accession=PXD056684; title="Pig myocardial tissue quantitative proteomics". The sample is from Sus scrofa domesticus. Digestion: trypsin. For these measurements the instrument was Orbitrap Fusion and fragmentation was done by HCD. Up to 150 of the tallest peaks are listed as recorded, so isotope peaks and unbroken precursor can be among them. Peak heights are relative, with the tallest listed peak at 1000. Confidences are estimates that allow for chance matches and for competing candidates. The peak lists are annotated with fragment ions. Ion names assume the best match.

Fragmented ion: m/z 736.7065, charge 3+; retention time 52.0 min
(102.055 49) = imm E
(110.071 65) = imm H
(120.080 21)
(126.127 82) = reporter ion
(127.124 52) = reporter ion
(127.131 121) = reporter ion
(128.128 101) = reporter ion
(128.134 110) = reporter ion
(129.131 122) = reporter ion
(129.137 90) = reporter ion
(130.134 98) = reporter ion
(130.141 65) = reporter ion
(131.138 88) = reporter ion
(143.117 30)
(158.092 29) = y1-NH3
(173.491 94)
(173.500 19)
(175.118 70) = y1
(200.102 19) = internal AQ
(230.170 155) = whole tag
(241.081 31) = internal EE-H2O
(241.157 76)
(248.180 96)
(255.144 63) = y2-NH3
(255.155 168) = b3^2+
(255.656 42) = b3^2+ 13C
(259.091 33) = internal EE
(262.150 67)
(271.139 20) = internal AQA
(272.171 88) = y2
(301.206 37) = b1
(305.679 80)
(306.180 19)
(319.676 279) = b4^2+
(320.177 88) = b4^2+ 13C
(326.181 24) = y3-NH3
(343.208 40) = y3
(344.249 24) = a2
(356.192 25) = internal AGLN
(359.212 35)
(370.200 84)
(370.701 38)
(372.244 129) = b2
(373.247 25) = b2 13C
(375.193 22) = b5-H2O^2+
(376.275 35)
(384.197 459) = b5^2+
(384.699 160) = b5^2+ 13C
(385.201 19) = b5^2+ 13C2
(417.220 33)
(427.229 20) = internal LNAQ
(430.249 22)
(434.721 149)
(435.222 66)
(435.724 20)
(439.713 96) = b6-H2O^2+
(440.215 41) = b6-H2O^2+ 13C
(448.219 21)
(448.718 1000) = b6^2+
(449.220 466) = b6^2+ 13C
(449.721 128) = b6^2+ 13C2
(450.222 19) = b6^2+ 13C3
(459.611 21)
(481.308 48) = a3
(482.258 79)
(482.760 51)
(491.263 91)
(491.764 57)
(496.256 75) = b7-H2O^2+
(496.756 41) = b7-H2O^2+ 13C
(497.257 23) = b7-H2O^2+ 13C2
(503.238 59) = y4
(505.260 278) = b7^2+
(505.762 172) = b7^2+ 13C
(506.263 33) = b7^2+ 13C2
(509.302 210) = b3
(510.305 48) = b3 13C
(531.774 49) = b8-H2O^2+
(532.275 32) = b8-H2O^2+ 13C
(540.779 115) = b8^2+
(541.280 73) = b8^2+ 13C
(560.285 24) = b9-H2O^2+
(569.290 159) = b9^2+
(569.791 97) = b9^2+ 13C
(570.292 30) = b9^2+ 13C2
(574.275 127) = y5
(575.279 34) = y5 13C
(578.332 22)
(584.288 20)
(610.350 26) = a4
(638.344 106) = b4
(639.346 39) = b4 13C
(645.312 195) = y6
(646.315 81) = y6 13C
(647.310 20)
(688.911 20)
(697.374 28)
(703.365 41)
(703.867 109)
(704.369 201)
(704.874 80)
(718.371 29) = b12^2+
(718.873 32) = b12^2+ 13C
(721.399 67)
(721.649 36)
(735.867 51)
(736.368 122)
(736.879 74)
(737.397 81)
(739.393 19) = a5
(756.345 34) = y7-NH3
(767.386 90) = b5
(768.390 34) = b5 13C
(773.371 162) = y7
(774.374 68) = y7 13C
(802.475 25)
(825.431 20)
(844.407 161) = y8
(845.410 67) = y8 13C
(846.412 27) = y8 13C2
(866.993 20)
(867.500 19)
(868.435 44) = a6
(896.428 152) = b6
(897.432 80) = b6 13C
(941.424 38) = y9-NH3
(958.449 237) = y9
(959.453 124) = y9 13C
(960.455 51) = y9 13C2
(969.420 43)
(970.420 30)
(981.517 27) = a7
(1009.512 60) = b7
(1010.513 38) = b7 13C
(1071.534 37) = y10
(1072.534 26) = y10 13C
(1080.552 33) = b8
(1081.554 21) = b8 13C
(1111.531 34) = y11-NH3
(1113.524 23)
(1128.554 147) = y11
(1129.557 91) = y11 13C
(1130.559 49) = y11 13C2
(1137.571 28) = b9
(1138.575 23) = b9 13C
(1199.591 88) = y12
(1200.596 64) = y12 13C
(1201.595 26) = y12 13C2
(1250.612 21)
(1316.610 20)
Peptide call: [+229.1629]-AAHEEELAGLNAQAAC[+57.0215]APR, firm, 99%
Mods: a TMT 6/10/11-plex tag on the N-terminus and carbamidomethylation on C16
Molecular formula: C89[13C]4H151N28[15N]O31S
Error: +0.9 ppm
Backbone bonds with an ion: 18 of 18
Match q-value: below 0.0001
Stretches of unproven order: none